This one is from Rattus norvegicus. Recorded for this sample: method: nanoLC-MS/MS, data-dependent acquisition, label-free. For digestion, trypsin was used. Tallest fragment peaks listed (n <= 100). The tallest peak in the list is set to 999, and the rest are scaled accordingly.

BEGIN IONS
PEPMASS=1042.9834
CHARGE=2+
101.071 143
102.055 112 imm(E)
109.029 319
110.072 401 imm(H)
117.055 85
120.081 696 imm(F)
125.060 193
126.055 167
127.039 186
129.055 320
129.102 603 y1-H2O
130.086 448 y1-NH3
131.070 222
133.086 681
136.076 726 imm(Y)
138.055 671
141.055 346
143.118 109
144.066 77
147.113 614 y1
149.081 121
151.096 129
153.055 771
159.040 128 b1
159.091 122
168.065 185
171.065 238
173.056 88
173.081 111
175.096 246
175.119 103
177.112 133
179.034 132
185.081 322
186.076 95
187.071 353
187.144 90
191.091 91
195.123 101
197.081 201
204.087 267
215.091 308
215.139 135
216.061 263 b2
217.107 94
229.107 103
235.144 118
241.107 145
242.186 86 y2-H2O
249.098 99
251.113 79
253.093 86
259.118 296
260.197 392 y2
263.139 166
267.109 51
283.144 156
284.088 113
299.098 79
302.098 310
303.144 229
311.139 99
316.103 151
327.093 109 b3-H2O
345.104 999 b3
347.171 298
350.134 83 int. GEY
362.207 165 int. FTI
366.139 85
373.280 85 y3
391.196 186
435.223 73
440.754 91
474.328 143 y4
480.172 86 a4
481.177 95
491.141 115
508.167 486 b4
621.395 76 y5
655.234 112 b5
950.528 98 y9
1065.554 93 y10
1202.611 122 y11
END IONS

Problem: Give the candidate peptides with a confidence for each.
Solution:
* (+43.01)-DGEYFVEHDGGNTFTILK [high]

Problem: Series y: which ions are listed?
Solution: y1, y2, y3, y4, y5, y9, y10 and y11.

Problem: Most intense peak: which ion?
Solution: mz=345.104; ion=b3; description=the first 3 residues (DGE), charge 1+

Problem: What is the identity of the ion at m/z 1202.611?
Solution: Peak at m/z 1202.611, assigned y11: the last 11 residues (HDGGNTFTILK), charge 1+.

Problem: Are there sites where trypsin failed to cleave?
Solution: No, none.